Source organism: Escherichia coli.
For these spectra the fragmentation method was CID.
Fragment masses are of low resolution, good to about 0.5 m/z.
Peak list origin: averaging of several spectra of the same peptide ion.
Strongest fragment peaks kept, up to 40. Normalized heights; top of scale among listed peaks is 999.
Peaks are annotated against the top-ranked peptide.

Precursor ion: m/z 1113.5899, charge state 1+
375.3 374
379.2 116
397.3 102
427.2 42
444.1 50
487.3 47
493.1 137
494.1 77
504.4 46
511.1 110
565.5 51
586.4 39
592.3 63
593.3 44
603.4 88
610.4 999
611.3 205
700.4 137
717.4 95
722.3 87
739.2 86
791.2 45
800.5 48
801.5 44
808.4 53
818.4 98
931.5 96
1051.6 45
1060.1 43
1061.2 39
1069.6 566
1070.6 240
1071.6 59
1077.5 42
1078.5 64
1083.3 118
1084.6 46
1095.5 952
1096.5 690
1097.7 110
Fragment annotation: y(3) +SIR (375.3) | y(5) +VE (603.4) | y(6) +N (717.4) | y(7) +T (818.4) | y(8) +I (931.5) | b(4) (397.3) | b(5) +N (511.1) | b(6) +V (610.4) | b(7) +E (739.2) | y(6)-NH3 (700.4) | b(5)-H2O (493.1) | b(6)-H2O (592.3) | b(8)-H2O (808.4) | prec-H2O (1095.5) | b(6) isotope (611.3)
Peptide call: Q[Gln->pyro-Glu]AITNVESIR - 0.99
Modified residues: cyclisation to pyroglutamate on Q1
Formula: C47H80N14O17
Theoretical neutral mass: 1112.5826 Da
Matched intensity: 56%
Backbone bonds with an ion: 6 of 9
Protein's organism: Escherichia coli